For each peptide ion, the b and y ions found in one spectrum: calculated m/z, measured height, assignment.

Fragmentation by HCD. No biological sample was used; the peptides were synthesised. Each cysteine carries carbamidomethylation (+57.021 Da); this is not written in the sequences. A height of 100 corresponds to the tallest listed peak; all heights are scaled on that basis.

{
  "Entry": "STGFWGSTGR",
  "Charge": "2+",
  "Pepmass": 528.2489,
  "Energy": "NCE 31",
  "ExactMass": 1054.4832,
  "msms": [[175.119, 5, "y1"], [189.087, 22, "b2"], [232.140, 4, "y2"], [246.108, 12, "b3"], [332.164, 5, "y6^2+"], [333.188, 4, "y3"], [393.177, 6, "b4"], [405.698, 2, "y7^2+"], [420.220, 13, "y4"], [477.242, 81, "y5"], [579.256, 5, "b5"], [663.321, 100, "y6"], [810.389, 15, "y7"], [867.411, 64, "y8"]]
}

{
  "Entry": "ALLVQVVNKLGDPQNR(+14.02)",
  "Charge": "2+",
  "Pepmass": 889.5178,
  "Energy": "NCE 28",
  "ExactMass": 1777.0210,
  "msms": [[185.128, 6, "b2"], [189.135, 4, "y1"], [298.213, 16, "b3"], [397.281, 6, "b4"], [525.340, 5, "b5"], [528.289, 100, "y4"], [624.408, 15, "b6"], [643.316, 4, "y5"], [700.337, 20, "y6"], [723.476, 4, "b7"], [740.915, 12, "y13^2+"], [797.457, 6, "y14^2+"], [813.421, 21, "y7"], [941.516, 6, "y8"], [1055.559, 26, "y9"], [1078.698, 15, "b10"], [1154.628, 29, "y10"], [1250.747, 55, "b12"], [1253.696, 15, "y11"], [1381.755, 13, "y12"], [1480.823, 5, "y13"]]
}

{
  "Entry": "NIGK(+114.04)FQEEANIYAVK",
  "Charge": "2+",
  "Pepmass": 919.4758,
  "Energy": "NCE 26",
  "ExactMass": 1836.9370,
  "msms": [[147.113, 9, "y1"], [228.134, 16, "b2"], [246.181, 10, "y2"], [285.156, 4, "b3"], [317.218, 18, "y3"], [480.282, 25, "y4"], [527.294, 24, "b4"], [593.366, 5, "y5"], [623.297, 2, "b10^2+"], [656.333, 2, "y11^2+"], [674.362, 14, "b5"], [679.839, 4, "b11^2+"], [707.409, 9, "y6"], [761.370, 4, "b12^2+"], [777.402, 22, "y12^2+"], [778.446, 15, "y7"], [796.889, 10, "b13^2+"], [802.421, 12, "b6"], [805.912, 100, "y13^2+"], [846.423, 3, "b14^2+"], [862.454, 42, "y14^2+"], [907.488, 23, "y8"], [931.463, 6, "b7"], [1036.531, 31, "y9"], [1060.506, 7, "b8"], [1131.543, 13, "b9"], [1164.589, 39, "y10"], [1245.586, 3, "b10"], [1311.658, 84, "y11"], [1358.670, 9, "b11"], [1521.733, 6, "b12"], [1553.796, 5, "y12"], [1592.770, 4, "b13"], [1610.817, 18, "y13"], [1691.839, 2, "b14"]]
}

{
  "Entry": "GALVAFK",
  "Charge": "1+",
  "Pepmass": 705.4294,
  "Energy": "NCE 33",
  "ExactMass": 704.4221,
  "msms": [[129.066, 2, "b2"], [147.113, 26, "y1"], [242.150, 100, "b3"], [294.181, 70, "y2"], [341.218, 49, "b4"], [365.218, 82, "y3"], [412.255, 42, "b5"], [464.287, 34, "y4"], [559.324, 10, "b6"], [577.371, 10, "y5"], [648.408, 2, "y6"]]
}

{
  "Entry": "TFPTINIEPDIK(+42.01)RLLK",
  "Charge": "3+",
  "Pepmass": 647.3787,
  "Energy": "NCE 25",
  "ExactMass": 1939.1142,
  "msms": [[249.123, 16, "b2"], [406.789, 3, "y6^2+"], [512.829, 3, "y8^2+"], [577.351, 1, "y9^2+"], [633.893, 3, "y10^2+"], [690.914, 7, "y11^2+"], [747.456, 11, "y12^2+"], [797.980, 9, "y13^2+"], [846.506, 100, "y14^2+"], [1024.651, 4, "y8"], [1153.694, 1, "y9"]]
}

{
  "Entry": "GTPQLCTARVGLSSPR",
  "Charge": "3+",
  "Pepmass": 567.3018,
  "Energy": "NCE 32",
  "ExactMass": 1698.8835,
  "msms": [[159.076, 9, "b2"], [175.119, 5, "y1"], [272.172, 2, "y2"], [359.204, 2, "y3"], [446.236, 5, "y4"], [471.778, 5, "y9^2+"], [522.301, 9, "y10^2+"], [559.320, 3, "y5"], [602.317, 45, "y11^2+"], [616.341, 5, "y6"], [658.859, 100, "y12^2+"], [714.867, 8, "b14^2+"], [715.410, 3, "y7"], [722.888, 56, "y13^2+"], [763.393, 3, "b15^2+"], [771.414, 83, "y14^2+"]]
}

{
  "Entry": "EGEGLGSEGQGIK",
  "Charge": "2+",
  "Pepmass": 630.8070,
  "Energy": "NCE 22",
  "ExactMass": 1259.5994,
  "msms": [[147.113, 10, "y1"], [187.071, 4, "b2"], [260.197, 1, "y2"], [316.114, 6, "b3"], [317.218, 8, "y3"], [373.135, 3, "b4"], [444.743, 3, "y9^2+"], [445.277, 1, "y4"], [473.254, 4, "y10^2+"], [486.219, 14, "b5"], [502.298, 12, "y5"], [537.775, 6, "y11^2+"], [543.241, 3, "b6"], [566.286, 4, "y12^2+"], [718.373, 15, "y7"], [759.316, 1, "b8"], [775.394, 100, "y8"], [888.479, 9, "y9"], [944.396, 1, "b10"], [945.500, 18, "y10"], [1114.501, 4, "b12"]]
}

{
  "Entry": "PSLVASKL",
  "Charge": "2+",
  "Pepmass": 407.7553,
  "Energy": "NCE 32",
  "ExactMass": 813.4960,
  "msms": [[132.102, 55, "y1"], [185.092, 100, "b2"], [260.197, 71, "y2"], [298.176, 69, "b3"], [315.713, 11, "y6^2+"], [342.208, 8, "b7^2+"], [347.229, 69, "y3"], [397.245, 26, "b4"], [418.266, 70, "y4"], [468.282, 15, "b5"], [517.334, 61, "y5"], [555.314, 7, "b6"], [630.419, 37, "y6"], [717.451, 88, "y7"]]
}

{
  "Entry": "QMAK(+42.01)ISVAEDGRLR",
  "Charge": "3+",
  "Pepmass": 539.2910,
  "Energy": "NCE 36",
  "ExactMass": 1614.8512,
  "msms": [[175.119, 24, "y1"], [251.166, 41, "y4^2+"], [260.106, 2, "b2"], [288.203, 5, "y2"], [308.680, 12, "y5^2+"], [331.143, 13, "b3"], [408.720, 15, "y7^2+"], [458.254, 13, "y8^2+"], [501.326, 21, "y4"], [501.770, 99, "y9^2+"], [558.312, 100, "y10^2+"], [616.353, 3, "y5"], [643.365, 36, "y11^2+"], [678.883, 85, "y12^2+"], [721.377, 3, "b13^2+"], [744.404, 13, "y13^2+"], [745.395, 3, "y6"], [816.432, 9, "y7"], [1002.533, 2, "y9"]]
}